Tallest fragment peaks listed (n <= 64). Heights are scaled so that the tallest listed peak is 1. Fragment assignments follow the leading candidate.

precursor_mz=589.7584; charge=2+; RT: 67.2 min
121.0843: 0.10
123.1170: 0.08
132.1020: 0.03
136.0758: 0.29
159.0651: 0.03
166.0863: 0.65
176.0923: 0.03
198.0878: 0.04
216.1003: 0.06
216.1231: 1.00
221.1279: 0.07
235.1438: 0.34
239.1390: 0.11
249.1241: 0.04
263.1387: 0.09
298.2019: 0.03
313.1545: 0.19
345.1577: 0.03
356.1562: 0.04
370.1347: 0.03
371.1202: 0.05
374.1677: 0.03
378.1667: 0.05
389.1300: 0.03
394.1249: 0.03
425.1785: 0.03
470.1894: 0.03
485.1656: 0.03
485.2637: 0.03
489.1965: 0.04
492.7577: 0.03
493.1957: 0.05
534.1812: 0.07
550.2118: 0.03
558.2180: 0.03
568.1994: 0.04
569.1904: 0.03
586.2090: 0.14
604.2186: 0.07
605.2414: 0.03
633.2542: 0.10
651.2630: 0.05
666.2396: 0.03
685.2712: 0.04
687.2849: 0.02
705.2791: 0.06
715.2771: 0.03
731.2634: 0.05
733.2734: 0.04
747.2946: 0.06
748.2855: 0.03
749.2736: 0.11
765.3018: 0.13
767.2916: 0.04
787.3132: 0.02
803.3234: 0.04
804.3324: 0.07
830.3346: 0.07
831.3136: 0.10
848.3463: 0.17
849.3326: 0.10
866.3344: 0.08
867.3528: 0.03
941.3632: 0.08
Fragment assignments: {"y1": 166.0863, "y2": 313.1545, "b2": 263.1387, "b3": 378.1667, "b4": 493.1957, "b5": 550.2118, "b6": 651.2630, "b7": 765.3018, "b6-H2O": 633.2542, "b7-H2O": 747.2946, "b7-NH3": 748.2855, "b8-H2O": 848.3463, "b8-NH3": 849.3326, "a2": 235.1438, "internal TF-CO": 221.1279, "internal TF": 249.1241, "internal GTNT": 374.1677, "internal DDGT": 389.1300, "internal YDD": 394.1249, "imm(Y)": 136.0758}
Ranking:
  VYDDGTNTFF (0.99)
Modified residues: none | Elemental formula: C54H71N11O19 | Precursor mass error: +8.0 ppm | Cleavages seen: 8 of 9 | Source protein: Phosphatidylserine synthase 2 (PTDSS2, Q9BVG9) | Protein positions: 51-60 | Protein's organism: Homo sapiens | Precursor neutral mass: 1177.502 Da

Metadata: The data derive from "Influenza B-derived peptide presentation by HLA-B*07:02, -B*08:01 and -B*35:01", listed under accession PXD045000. Species sampled: Homo sapiens. The analysis was done without digesting the sample with a protease. Instrument: Q Exactive.